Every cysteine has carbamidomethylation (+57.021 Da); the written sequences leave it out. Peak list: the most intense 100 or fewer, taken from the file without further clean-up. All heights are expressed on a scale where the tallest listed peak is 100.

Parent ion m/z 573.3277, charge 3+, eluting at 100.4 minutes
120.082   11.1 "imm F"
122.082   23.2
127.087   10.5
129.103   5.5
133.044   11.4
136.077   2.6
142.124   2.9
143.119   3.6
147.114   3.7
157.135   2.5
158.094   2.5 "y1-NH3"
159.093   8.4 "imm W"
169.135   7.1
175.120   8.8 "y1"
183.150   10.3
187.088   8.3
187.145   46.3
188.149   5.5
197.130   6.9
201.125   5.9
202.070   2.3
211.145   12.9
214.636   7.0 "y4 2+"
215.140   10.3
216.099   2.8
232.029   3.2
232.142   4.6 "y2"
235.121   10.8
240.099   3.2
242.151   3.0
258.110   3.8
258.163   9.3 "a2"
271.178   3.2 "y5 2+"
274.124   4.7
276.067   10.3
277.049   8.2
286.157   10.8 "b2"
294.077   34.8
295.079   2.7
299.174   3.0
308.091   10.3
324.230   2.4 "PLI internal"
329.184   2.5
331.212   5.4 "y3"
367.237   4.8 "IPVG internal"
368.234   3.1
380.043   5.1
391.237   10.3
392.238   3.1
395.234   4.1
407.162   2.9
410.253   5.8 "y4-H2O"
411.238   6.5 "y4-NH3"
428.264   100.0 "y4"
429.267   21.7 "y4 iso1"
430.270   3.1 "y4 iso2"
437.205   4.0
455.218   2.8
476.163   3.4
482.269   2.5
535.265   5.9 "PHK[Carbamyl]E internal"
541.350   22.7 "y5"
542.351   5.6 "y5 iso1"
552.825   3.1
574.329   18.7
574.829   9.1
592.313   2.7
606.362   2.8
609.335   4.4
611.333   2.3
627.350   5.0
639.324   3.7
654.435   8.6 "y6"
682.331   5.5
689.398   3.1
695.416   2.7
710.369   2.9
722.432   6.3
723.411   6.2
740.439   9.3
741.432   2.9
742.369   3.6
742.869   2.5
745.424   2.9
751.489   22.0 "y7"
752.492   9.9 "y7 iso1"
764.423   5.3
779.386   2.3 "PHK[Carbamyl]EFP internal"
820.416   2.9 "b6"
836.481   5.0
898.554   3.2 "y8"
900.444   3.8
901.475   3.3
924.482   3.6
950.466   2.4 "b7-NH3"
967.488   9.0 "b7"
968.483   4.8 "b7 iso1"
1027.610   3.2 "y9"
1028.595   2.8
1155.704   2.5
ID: VWPHK[Carbamyl]EFPLIPVGR (confidence 55%) / [Carbamyl]-VWPHKEFPLIPVGR (confidence 25%)
Localization is not certain.

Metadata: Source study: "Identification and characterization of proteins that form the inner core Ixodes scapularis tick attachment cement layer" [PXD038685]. Organisms in this study: Ixodes scapularis and Oryctolagus cuniculus. Experimental condition: extract: urea protein extract, trypsin digest. Proteins were subjected to digestion with trypsin. The experiment used Q Exactive HF as its mass spectrometer.